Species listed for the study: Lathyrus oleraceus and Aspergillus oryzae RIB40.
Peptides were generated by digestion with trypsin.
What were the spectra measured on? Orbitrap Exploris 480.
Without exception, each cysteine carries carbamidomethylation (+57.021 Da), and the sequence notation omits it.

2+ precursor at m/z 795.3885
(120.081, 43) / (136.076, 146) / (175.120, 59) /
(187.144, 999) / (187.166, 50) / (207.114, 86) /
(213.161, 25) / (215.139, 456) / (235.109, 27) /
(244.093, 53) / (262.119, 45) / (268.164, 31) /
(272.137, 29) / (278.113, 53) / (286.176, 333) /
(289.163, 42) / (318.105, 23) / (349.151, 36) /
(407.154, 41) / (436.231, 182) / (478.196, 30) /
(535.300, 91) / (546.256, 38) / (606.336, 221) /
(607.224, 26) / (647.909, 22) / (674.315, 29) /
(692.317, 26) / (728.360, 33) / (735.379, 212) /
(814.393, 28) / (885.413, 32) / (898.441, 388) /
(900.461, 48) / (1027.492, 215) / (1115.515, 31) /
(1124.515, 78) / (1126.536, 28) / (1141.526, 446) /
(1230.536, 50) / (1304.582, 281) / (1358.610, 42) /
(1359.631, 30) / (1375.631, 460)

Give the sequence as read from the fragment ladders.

With a charge of 2+, the precursor at m/z 795.3885 amounts to 1588.762 Da as a neutral molecule.

Beginning at water plus a proton (19.018), read the y ions from the C-terminus:
y1 175.120: +156.102 = R
y2 289.163: +114.043 = N
y3 436.231: +147.068 = F
y4 535.300: +99.069 = V
y5 606.336: +71.036 = A
y6 735.379: +129.043 = E
y7 898.441: +163.062 = Y
y8 1027.492: +129.051 = E
y9 1141.526: +114.034 = N
y10 1304.582: +163.056 = Y
y11 1375.631: +71.049 = A
Final y -> MH+: 214.14 = a mass that would fit L/I + T

Series: b; read from: N-terminus; start: a proton (1.007):
b2 215.139: +214.132 = a mass that would fit L/I + T
b3 286.176: +71.037 = A
b? 692.317: +406.141 = an unresolved gap

These steps get as far as [214.132]AYNEYEAVFNR, leaving the gaps open.

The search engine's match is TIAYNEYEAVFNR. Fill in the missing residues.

214.132: TI, 214.132 by calculation
The whole peptide comes to 1588.752 Da, against 1588.762 measured.

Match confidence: 0.90
Interpreted peaks: 175.12 y1, 289.16 y2, 436.23 y3, 535.30 y4, 606.34 y5, 735.38 y6, 898.44 y7, 1027.49 y8, 1141.53 y9, 1304.58 y10, 1375.63 y11, 215.14 b2, 286.18 b3, 692.32 b6, 272.14 y2-NH3, 1358.61 y11-NH3, 268.16 b3-H2O, 546.26 b5-NH3, 674.32 b6-H2O, 187.14 a2, 207.11 AY-CO internal, 235.11 AY internal, 244.09 NE internal, 262.12 FN internal, 278.11 YN internal, 349.15 AYN internal, 407.15 YNE internal, 478.20 AYNE internal, 120.08 imm(F), 136.08 imm(Y)